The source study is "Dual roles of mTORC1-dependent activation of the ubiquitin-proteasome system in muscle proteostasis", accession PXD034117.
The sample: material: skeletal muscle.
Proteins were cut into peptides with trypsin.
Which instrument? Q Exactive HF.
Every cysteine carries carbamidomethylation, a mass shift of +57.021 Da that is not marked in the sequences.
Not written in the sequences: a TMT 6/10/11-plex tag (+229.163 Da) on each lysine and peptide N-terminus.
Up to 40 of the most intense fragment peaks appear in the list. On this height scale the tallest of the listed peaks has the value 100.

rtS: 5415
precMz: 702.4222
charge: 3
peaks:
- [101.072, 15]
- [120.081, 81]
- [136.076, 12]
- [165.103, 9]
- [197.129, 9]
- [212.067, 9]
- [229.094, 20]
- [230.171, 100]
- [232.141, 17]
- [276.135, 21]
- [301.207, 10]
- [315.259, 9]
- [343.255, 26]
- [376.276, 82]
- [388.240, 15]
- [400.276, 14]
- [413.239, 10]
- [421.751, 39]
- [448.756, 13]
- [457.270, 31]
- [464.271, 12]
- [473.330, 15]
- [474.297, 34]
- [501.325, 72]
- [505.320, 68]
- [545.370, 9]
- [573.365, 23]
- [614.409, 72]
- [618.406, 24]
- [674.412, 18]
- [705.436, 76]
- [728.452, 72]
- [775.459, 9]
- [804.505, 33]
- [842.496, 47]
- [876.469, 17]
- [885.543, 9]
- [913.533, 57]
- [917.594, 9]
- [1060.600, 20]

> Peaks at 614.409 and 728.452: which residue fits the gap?
The residue mass of asparagine (N) is 114.043, which matches the gap of 114.043.

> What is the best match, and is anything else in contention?
ASLINNAFQLVSIEK [0.99]

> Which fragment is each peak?
101.07 immonium Q, 120.08 immonium F, 229.09 internal NN, 230.17 whole tag, 276.14 internal FQ, 301.21 b1, 376.28 y1, 388.24 b2, 473.33 a3, 501.33 b3, 505.32 y2, 614.41 b4, 618.41 y3, 705.44 y4, 728.45 b5, 804.51 y5, 842.50 b6, 885.54 a7, 913.53 b7, 917.59 y6, 1060.60 b8